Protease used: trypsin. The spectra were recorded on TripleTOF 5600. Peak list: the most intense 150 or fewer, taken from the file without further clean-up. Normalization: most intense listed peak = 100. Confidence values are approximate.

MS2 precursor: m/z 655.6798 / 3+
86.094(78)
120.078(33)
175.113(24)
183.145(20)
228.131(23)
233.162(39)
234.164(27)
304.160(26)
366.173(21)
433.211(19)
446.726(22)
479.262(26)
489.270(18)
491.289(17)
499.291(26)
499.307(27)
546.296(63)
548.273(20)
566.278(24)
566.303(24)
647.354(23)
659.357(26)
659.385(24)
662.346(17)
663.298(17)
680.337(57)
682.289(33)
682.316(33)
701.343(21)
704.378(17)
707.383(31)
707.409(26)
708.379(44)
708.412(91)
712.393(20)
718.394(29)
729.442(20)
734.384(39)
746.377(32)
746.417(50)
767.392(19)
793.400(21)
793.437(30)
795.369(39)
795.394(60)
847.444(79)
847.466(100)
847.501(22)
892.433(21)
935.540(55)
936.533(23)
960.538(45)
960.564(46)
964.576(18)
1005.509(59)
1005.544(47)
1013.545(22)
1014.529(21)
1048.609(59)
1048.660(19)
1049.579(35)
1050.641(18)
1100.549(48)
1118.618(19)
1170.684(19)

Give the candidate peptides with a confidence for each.
IAAEHC[Carbamidomethyl]IPLLTSLLEER
Estimated probability: 0.90

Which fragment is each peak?
847.444 y7, 86.094 immonium L/I, 546.296 y4, 795.394 b7, 1005.509 b9, 746.417 y6, 960.538 y8, 682.289 b6, 304.160 y2, 659.385 y5, 446.726 b8 2+, 892.433 b8, 1170.684 y10, 433.211 y3, 1118.618 b10, 767.392 a7

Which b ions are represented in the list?
b6, b7, b8, b9 and b10.

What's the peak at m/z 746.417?
The signal at m/z 746.417 corresponds to y6, namely the last 6 residues (SLLEER), charge 1+.

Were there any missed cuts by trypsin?
Count: 0.

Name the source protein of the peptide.
Exportin-4 (XPO4, Q9C0E2), residues 487 to 503.